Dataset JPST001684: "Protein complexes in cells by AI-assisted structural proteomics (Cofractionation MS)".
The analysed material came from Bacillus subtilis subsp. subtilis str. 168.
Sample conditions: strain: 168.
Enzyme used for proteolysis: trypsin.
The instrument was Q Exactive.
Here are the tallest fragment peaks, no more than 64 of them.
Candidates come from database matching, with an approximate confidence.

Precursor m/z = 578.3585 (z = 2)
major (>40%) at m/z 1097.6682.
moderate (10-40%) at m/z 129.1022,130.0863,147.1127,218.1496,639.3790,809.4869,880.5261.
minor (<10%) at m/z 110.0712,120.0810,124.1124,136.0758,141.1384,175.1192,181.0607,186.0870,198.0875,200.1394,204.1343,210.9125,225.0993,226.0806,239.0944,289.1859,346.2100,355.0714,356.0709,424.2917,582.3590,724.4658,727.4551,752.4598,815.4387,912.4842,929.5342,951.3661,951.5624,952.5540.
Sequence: KALSEPKLAAK - probable, 90%
Modified residues: none; Molecular formula: C52H94N14O15; Error: +0.1 ppm; Matched intensity: 26%; Species: Bacillus subtilis; Order taken from the database: K1-A2, L3-L8
Marked peaks: 147.1127 -> y1; 218.1496 -> y2; 289.1859 -> y3; 200.1394 -> b2; 129.1022 -> y1-H2O; 130.0863 -> y1-NH3